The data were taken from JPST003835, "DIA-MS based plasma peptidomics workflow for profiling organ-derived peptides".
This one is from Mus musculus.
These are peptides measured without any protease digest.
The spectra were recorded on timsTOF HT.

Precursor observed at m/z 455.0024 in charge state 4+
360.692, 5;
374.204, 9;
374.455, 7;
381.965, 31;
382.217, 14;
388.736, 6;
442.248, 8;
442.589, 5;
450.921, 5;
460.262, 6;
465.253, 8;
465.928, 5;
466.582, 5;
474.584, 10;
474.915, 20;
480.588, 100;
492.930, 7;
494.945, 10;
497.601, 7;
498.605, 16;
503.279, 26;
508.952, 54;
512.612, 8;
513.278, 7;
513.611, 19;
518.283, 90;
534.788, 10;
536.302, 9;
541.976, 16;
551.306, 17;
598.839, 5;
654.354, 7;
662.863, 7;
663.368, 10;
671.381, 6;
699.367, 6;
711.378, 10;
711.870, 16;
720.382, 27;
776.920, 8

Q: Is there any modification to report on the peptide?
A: Yes: acetylation on the N-terminus.

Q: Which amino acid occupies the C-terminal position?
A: The residue is phenylalanine (F).

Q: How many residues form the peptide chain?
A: The peptide is 15 residues long.

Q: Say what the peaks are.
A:
480.588  b_12³⁺
518.283  b_13³⁺
720.382  b_12²⁺
551.306  b_14³⁺
711.870  b_12-NH3²⁺
663.368  b_11²⁺ isotope
711.378  b_12-H2O²⁺
534.788  b_8²⁺
776.920  b_13²⁺
442.248  b_11³⁺
654.354  b_11-NH3²⁺
662.863  b_11²⁺
388.736  b_6²⁺
598.839  b_9²⁺

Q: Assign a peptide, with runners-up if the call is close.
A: [Acetyl]-ARPRPREYKAGDLVF
Estimated probability: 0.99

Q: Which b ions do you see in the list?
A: b6, b8, b9, b11, b12, b13 and b14.